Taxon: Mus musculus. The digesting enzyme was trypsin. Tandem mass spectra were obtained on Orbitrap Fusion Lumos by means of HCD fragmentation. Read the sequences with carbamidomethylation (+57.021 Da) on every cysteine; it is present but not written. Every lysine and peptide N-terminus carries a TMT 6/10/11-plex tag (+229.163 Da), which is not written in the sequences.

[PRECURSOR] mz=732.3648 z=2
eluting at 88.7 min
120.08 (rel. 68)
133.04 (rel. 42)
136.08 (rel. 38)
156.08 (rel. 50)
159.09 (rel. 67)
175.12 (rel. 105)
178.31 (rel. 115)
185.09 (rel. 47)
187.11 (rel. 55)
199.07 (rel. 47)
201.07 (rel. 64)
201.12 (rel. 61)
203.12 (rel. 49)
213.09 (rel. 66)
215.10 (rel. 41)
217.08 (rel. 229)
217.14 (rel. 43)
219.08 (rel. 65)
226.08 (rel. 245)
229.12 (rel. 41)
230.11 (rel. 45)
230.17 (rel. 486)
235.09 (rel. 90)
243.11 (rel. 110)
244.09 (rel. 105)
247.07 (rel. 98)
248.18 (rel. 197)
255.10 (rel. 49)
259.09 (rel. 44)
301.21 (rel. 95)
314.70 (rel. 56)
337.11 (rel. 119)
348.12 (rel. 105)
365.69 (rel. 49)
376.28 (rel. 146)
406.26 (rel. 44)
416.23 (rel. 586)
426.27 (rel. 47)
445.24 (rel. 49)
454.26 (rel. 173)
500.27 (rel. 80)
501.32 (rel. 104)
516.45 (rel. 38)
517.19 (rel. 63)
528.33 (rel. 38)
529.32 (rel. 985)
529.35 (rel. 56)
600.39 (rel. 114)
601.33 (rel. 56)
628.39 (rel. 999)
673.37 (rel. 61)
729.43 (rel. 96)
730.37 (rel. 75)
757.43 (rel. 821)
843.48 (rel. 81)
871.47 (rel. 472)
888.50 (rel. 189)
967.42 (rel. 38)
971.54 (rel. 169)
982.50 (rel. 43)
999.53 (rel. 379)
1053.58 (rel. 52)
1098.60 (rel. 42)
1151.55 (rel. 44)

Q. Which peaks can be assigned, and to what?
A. {"628.39": "b4+", "529.32": "b3+", "757.43": "b5+", "416.23": "b2+", "230.17": "whole tag", "871.47": "b6+", "999.53": "b7+", "226.08": "int EN-H2O", "217.08": "y2-H2O+", "971.54": "a7+", "600.39": "a4+", "243.11": "int NQ", "244.09": "int EN", "348.12": "y3-H2O+", "501.32": "a3+", "247.07": "int MD", "729.43": "a5+", "301.21": "b1+", "235.09": "y2+", "843.48": "a6+", "219.08": "int MD-CO", "201.12": "int DI-CO", "982.50": "b7-NH3+", "1098.60": "b8+", "229.12": "int DI"}

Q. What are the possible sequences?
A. ADIVENQVMDT
Estimated confidence: very high